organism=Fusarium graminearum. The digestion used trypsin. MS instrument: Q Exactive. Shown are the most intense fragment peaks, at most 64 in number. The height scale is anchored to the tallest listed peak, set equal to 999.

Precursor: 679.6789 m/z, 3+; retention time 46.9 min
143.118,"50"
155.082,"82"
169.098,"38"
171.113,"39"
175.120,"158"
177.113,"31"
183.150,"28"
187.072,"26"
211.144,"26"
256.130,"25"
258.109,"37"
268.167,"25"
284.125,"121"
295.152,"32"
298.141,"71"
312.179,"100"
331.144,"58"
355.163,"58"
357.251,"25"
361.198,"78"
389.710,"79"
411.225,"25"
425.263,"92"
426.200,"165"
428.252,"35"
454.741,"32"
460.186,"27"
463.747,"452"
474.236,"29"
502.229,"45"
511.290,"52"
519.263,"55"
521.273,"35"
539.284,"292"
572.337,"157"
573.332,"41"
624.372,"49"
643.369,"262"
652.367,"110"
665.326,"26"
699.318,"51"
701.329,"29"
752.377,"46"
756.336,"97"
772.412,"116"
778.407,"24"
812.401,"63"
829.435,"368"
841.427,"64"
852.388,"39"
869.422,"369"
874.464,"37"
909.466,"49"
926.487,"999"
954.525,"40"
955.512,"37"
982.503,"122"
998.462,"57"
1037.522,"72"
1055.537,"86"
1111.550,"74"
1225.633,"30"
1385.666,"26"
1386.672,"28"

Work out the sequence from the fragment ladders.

The precursor ion (m/z 679.6789, charge 3+) has a neutral mass of 2036.015 Da.

y ladder, read from the C-terminal end, beginning with water plus a proton (19.018):
y1 175.120: +156.102 = R
y2 312.179: +137.059 = H
y3 425.263: +113.084 = L/I
y4 572.337: +147.074 = F
y5 643.369: +71.032 = A
y6 772.412: +129.043 = E
y7 829.435: +57.023 = G
y8 926.487: +97.052 = P
y9 1055.537: +129.050 = E
y11 1225.633: +170.096 = a gap that could be A + V, or G + L/I
y12 1385.666: +160.033 = C(+57.02)
From the end of the y ladder to the whole peptide (MH+): 651.36 = an unassigned stretch

b ladder, starting at 1.007 for a proton, read from the N-terminus:
b2 211.144: +210.137 = a gap that could be L/I + P
b4 411.225: +200.081 = a gap that could be A + E
b5 539.284: +128.059 = Q
b6 652.367: +113.083 = L/I
b7 812.401: +160.034 = C(+57.02)
b8 869.422: +57.021 = G
b9 982.503: +113.081 = L/I
b10 1111.550: +129.047 = E

The steps fix <gap 210.137><gap 200.081>QLC[+57.0215]GLEPGEAFLHR, where a mass stands for residues that they leave open. L stands for leucine or isoleucine, which have the same mass.

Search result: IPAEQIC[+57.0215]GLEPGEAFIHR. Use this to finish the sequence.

- IP: calculated 210.137, observed 210.137
- AE: calculated 200.080, observed 200.081
Whole peptide: calculated 2036.015 Da, measured 2036.015.

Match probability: 99%
Labelled peaks:
| m/z | ion |
|---|---|
| 926.487 | y8 |
| 463.747 | y8²⁺ |
| 869.422 | b8 |
| 829.435 | y7 |
| 539.284 | b5 |
| 643.369 | y5 |
| 426.200 | int. PAEQ |
| 175.120 | y1 |
| 572.337 | y4 |
| 982.503 | b9 |
| 284.125 | int. EPG |
| 772.412 | y6 |
| 652.367 | b6 |
| 312.179 | y2 |
| 425.263 | y3 |
| 1055.537 | y9 |
| 155.082 | int. PG |
| 1111.550 | b10 |
| 1037.522 | y9-H2O |
| 298.141 | int. PAE |
| 841.427 | a8 |
| 812.401 | b7 |
| 355.163 | int. PGEA |
| 331.144 | int. IC[+57.0215]G |
| 519.263 | y9-H2O²⁺ |
| 511.290 | a5 |
| 699.318 | int. PAEQIC[+57.0215] |
| 143.118 | int. GL-CO |
| 909.466 | y8-NH3 |
| 624.372 | a6 |
| 502.229 | int. PGEAF |
| 852.388 | b8-NH3 |
| 171.113 | int. GL |
| 169.098 | int. PA |
| 258.109 | int. EQ |
| 521.273 | b5-H2O |
| 454.741 | y8-H2O²⁺ |
| 295.152 | y2-NH3 |
| 1225.633 | y11 |
| 1386.672 | y12 13C |
| 183.150 | a2 |
| 460.186 | int. C[+57.0215]GLE |
| 211.144 | b2 |
| 187.072 | int. GE |
| 1385.666 | y12 |
| 411.225 | b4 |